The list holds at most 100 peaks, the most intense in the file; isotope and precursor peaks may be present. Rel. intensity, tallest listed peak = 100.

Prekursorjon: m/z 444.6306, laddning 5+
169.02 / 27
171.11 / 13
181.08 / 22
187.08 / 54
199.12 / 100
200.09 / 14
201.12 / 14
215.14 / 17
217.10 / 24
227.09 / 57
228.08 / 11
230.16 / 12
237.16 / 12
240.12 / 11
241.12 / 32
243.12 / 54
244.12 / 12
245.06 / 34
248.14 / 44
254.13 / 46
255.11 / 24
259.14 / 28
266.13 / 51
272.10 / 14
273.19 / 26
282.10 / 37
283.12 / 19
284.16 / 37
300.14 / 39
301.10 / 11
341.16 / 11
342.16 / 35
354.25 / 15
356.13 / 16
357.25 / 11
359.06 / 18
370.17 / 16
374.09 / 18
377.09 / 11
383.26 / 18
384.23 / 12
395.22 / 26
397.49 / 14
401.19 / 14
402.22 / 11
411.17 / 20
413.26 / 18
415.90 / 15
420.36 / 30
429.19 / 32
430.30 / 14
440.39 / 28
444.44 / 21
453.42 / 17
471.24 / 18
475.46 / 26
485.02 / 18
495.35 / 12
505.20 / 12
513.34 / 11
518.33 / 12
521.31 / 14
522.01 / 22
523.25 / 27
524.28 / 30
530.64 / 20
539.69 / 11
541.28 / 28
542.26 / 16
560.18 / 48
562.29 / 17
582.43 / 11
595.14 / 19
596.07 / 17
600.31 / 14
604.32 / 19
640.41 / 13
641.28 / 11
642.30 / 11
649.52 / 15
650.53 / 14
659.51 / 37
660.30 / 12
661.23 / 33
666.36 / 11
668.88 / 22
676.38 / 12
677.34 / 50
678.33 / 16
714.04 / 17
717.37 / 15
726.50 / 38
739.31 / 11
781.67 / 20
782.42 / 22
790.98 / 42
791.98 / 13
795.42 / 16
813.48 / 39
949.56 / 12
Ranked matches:
1. EGLELPEDEEEK(+8.01)K(+8.01)K(+8.01)QEEK(+8.01) | 0.99
Mods: a heavy SILAC label on K12, a heavy SILAC label on K13, a heavy SILAC label on K14 and a heavy SILAC label on K18
Elemental formula: C68[13C]24H151N15[15N]8O38
Precursor error: +0.4 ppm
Explained intensity: 29%
Cleavages seen: 13 of 17
Order taken from the database: E1-G2, L5-P6, E17-K18
Ions assigned: 169.02 [b2-H2O], 187.08 [b2], 282.10 [b3-H2O], 284.16 [y2], 300.14 [b3], 395.22 [y3-H2O], 411.17 [b4-H2O], 413.26 [y3], 429.19 [b4], 523.25 [y4-H2O], 524.28 [b5-H2O or y4-NH3], 541.28 [y4], 560.18 [y13(3+) or b14(3+)], 604.32 [y9(2+)], 668.88 [y10(2+)], 677.34 [y5], 678.33 [y5+i], 726.50 [y11(2+)], 790.98 [y12(2+)], 813.48 [y6], 949.56 [y7]

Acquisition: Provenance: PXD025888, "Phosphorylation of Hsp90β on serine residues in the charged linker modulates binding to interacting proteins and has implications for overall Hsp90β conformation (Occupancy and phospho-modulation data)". Material from Homo sapiens was analysed. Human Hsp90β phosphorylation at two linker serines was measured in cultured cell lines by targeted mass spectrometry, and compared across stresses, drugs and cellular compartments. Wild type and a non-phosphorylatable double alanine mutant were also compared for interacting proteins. Data acquired on Orbitrap Fusion. MS2 resolution: low (0.5 m/z tolerance).